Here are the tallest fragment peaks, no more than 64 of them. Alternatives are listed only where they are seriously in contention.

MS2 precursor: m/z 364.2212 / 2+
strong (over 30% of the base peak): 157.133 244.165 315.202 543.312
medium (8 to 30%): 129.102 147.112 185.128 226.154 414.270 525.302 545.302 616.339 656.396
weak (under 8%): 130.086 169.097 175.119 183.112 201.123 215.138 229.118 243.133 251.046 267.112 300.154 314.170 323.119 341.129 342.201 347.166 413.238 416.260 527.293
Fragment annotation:
y1+	147.112
y2+	244.165
y3+	315.202
y4+	414.270
y5+	543.312
y6+	656.396
b2+	185.128
b3+	314.170
b4+	413.238
y1-H2O+	129.102
y1-NH3+	130.086
y2-H2O+	226.154
y5-H2O+	525.302
a2+	157.133
AP internal	169.097
EV-CO internal	201.123
LE-CO internal	215.138
EV internal	229.118
LE internal	243.133
EVA internal	300.154
LEV internal	342.201
Top candidate: ALEVAPK (99%)
Calculated mass: 726.4276 Da; Mass error: +0.4 ppm; Matched intensity: 86%; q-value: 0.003; Measured neutral mass: 726.428 Da

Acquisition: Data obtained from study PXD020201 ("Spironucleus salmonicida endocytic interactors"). Species sampled: Spironucleus salmonicida. The study looks at the endocytic system of Giardia lamblia and related metamonads, including clathrin heavy chain (CHC) and light chain across lineages. For Spironucleus salmonicida, HA-tagged CHC interactors were identified by native (non-cross-linked) co-immunoprecipitation, with co-IPs from non-transgenic wild-type parasites as controls. Conditions of this sample: extract: native anti-HA co-immunoprecipitation eluate. The peptides result from digestion with trypsin. Spectra were acquired on Orbitrap Fusion Lumos.